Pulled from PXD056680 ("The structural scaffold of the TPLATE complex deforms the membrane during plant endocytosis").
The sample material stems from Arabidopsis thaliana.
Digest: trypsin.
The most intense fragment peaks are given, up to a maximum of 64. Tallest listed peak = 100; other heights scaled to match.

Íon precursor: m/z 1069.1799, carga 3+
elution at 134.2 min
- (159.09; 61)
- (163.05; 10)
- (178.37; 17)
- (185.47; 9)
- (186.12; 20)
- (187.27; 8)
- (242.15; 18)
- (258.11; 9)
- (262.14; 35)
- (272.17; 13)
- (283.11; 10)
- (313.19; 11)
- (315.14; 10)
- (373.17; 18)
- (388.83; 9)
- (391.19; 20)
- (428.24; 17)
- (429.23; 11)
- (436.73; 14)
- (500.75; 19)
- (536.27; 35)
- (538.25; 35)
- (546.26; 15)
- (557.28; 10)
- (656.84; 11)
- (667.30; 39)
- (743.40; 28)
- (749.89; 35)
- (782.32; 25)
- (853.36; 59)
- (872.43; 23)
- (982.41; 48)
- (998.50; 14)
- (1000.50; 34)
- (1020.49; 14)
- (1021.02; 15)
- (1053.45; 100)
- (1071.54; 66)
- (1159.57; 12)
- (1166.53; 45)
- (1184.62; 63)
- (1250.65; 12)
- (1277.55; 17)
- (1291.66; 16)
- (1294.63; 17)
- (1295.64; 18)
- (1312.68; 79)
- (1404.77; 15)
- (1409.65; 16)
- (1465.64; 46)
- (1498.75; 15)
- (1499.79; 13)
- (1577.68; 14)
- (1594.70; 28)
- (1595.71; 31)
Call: [Carbamidomethyl]-KIEDSIEQAIQWLEGNQLAEADEFEDK, 0.75; or K[Carbamidomethyl]IEDSIEQAIQWLEGNQLAEADEFEDK, 0.10; or something else, 0.15
Peak assignments (top candidate): immonium W (159.09) | b1 (186.12) | internal IQ (242.15) | internal EQ (258.11) | y2 (262.14) | internal QAI (313.19) | y3-18 (373.17) | y3 (391.19) | b3 (428.24) | b7(2+) (436.73) | b8(2+) (500.75) | b9(2+) (536.27) | y4 (538.25) | b11(2+) (656.84) | y5 (667.30) | b6 (743.40) | b12(2+) (749.89) | y6 (782.32) | y7 (853.36) | b7 (872.43) | y8 (982.41) | b8 (1000.50) | b17(2+) (1020.49) | y9 (1053.45) | b9 (1071.54) | y10 (1166.53) | b10 (1184.62) | y11-17 (1277.55) | b11-17 (1295.64) | b11 (1312.68) | y13 (1465.64) | b12 (1498.75) | y14-17 (1577.68) | y14 (1594.70) | y14 iso1 (1595.71)